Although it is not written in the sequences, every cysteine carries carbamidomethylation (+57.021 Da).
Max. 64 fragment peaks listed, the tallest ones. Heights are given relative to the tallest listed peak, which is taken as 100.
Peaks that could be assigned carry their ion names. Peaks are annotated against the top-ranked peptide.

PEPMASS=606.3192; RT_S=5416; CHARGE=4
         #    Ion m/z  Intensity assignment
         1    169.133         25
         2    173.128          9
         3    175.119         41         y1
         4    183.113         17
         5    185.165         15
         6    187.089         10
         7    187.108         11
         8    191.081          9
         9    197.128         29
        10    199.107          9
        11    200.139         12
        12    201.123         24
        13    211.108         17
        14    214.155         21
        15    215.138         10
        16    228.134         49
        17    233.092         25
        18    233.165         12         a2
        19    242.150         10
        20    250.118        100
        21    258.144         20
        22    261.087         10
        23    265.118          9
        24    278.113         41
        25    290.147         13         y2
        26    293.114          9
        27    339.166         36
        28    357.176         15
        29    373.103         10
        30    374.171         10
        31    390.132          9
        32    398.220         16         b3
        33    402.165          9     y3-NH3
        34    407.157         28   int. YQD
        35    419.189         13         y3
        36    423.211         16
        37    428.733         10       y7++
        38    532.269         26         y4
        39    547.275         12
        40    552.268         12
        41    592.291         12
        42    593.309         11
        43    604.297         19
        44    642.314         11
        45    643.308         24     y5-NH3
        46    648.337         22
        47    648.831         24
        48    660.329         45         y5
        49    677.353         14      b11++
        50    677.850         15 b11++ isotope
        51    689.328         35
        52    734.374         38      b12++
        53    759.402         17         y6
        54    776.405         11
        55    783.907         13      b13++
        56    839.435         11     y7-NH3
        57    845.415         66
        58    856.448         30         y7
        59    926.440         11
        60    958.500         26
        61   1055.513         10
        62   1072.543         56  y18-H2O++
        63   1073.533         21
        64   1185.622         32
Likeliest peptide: IFHSIIVHYQDNVPVQIEDR
Estimated confidence: 99%
Elemental formula: C110H168N30O32
Precursor error: +1.5 ppm
Intensity explained: 32%
Measured neutral mass: 2421.248 Da
Stretches of unproven order: I1-H3, S4-D11

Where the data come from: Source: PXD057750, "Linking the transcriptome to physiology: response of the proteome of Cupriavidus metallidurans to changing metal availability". Sample source (organism): Cupriavidus metallidurans CH34. Recorded for this sample: medium: Tris-buffered mineral salt medium with sodium gluconate. The peptides come from proteins digested with trypsin. Spectra from Orbitrap Exploris 480, fragmentation method HCD.